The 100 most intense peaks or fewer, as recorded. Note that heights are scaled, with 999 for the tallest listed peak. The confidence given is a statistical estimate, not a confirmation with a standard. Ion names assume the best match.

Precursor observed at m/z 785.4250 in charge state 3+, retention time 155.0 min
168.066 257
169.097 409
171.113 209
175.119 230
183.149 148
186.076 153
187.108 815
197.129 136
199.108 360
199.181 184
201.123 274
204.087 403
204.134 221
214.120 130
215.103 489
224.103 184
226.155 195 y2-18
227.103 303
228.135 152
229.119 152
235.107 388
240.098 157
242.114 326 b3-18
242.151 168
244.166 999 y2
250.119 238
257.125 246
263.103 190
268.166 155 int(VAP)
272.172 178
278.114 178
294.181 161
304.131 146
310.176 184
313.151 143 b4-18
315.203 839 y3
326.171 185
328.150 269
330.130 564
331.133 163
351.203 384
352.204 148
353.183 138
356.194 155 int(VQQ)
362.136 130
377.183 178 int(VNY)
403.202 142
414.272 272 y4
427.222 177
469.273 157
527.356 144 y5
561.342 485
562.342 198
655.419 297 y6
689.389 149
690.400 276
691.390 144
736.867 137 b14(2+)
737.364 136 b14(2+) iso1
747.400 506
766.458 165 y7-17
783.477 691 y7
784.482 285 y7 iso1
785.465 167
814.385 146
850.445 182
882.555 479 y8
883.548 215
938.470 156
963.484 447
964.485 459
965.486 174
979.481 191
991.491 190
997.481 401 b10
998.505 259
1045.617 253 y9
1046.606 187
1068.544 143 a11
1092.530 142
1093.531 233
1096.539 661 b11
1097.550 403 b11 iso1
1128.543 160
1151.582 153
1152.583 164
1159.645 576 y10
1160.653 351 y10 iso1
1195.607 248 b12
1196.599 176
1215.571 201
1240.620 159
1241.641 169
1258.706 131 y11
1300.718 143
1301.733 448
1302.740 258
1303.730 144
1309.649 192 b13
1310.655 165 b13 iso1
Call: ASTASQLHSNVVNYVQQIVAPK 99%
Monoisotopic mass: 2353.2390 Da; Explained intensity: 35%; Backbone bonds with an ion: 11 of 21; Protein's organism: Homo sapiens; Observed mass: 2353.253 Da; Stretches of unproven order: A1-N10, P21-K22

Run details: The material is from Homo sapiens. Fragmentation type: HCD.